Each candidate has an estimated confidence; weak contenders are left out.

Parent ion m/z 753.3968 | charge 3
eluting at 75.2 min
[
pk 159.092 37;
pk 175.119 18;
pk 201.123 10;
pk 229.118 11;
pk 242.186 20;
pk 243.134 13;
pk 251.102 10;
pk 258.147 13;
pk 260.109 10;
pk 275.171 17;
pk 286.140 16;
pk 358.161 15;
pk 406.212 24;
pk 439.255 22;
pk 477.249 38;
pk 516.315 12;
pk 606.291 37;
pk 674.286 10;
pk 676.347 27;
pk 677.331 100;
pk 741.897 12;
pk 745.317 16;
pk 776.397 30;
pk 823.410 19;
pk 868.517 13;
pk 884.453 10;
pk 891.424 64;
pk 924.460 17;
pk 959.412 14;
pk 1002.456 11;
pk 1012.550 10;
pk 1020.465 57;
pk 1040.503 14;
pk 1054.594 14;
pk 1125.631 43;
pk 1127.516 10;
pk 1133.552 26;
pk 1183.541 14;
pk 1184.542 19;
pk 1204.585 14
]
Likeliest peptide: IKPLLDSTWALEDVAEAMQK - very strong, 99%
Modifications: none; Chemical formula: C101H164N24O32S; Mass error: +1.0 ppm; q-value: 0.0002; Source protein: Enoyl reductase (ER) domain-containing protein (PSYICH_LOCUS2328, A0A9P0CLS0); Protein positions: 358-377; Protein's organism: Psylliodes chrysocephalus; Order taken from the database: I1-K2, P3-T8, Q19-K20
Peak labels:
159.09	immonium W
201.12	internal LD-CO
229.12	internal LD
242.19	b2
243.13	internal LE
258.15	y2-NH3
260.11	internal MQ
275.17	y2
286.14	internal DVA
358.16	internal LED
406.21	y3
439.26	internal PLLD
477.25	y4
606.29	y5
677.33	y6
741.90	b13 2+
776.40	y7
868.52	b8
891.42	y8
1002.46	y9-H2O
1020.47	y9
1054.59	b9
1125.63	b10
1133.55	y10
1204.59	y11

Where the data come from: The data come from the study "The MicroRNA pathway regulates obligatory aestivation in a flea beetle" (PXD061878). This one is from Psylliodes chrysocephalus. The sample: material: whole body, adult females (pool of 4). Proteins were digested with trypsin. Tandem mass spectra were obtained on Q Exactive by means of HCD fragmentation.